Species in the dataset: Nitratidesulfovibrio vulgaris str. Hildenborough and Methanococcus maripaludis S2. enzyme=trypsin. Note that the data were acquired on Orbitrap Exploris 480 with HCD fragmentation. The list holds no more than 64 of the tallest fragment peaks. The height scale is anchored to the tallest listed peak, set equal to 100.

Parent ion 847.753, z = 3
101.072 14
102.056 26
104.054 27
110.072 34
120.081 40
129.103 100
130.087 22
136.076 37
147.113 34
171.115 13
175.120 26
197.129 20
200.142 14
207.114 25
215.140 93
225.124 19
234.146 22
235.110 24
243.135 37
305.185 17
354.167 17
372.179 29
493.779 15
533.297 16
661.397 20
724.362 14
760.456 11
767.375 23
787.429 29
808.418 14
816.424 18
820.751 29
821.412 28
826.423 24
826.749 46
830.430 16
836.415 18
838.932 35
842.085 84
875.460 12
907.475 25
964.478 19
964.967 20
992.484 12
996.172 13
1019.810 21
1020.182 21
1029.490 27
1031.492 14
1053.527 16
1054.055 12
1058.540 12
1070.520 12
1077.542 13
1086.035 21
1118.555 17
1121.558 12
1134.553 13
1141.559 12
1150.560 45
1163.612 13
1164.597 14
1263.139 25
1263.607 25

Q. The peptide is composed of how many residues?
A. 22 amino acid residues.

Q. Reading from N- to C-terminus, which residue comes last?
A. K, that is, lysine.

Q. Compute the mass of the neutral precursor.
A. 2540.237 Da. Working: subtract the proton mass 1.00728 from the m/z, then multiply by 3.

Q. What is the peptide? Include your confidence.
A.
#1 EIELEDKFENMGAQM[Oxidation]VKEVASK: highly likely, 95%

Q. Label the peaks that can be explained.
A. 147.113 -> y1 | 234.146 -> y2 | 305.185 -> y3 | 533.297 -> y5 | 661.397 -> y6 | 760.456 -> y7 | 1163.612 -> y11 | 964.478 -> y17++ | 243.135 -> b2 | 372.179 -> b3 | 129.103 -> y1-H2O | 130.087 -> y1-NH3 | 1141.559 -> y20-NH3++ | 225.124 -> b2-H2O | 354.167 -> b3-H2O | 102.056 -> a1 | 215.140 -> a2 | 826.423 -> parent-CH4SO+++ | 842.085 -> parent-NH3+++ | 101.072 -> imm. Q | 104.054 -> imm. M | 120.081 -> imm. F

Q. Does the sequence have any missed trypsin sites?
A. Missed after K7 and K17; count 2.

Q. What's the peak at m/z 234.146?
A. That peak, m/z 234.146, is y2: the last 2 residues (SK), charge 1+.

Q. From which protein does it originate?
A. Chaperonin GroEL (groEL, Q72AL6, Nitratidesulfovibrio vulgaris), residues 59 to 80.